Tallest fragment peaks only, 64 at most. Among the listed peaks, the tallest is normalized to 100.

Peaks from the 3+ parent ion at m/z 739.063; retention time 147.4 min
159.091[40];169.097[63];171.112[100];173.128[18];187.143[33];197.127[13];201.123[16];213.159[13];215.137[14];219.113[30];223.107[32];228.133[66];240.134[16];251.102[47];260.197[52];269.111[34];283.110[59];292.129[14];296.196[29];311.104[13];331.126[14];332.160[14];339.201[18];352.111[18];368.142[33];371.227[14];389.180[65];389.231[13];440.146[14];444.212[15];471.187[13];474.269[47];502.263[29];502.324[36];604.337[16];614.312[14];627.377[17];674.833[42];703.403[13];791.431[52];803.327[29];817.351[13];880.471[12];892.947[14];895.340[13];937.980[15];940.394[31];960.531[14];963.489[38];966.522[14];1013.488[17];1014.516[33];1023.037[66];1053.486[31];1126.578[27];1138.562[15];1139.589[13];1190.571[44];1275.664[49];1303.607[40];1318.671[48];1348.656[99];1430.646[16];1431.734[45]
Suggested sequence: AVGLDSQLLKDDSEEILEIK
Estimated probability: 99%
Modifications: none
Formula: C96H163N23O36
Calculated monoisotopic mass: 2214.1631 Da
Intensity explained: 29%
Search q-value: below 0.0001
Precursor neutral mass: 2214.167 Da
Order taken from the database: A1-V2, S6-L8, S13-I16, L17-E18, I19-K20
Fragment ions: 171.11 is b2, 228.13 is b3, 260.20 is y2, 331.13 is int(DSQ), 371.23 is y3-H2O, 502.32 is y4, 880.47 is y15 2+, 937.98 is y16 2+, 960.53 is y8, 1014.52 is y18-NH3 2+, 1023.04 is y18 2+, 1190.57 is y10, 1318.67 is y11, 1431.73 is y12

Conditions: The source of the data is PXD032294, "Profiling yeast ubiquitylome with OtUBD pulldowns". The sample material stems from Saccharomyces cerevisiae. Sample conditions: material: whole cell lysate, affinity pulldown eluate; medium: YPD; time: mid-exponential phase. The proteins had been digested by trypsin. MS used: Q Exactive.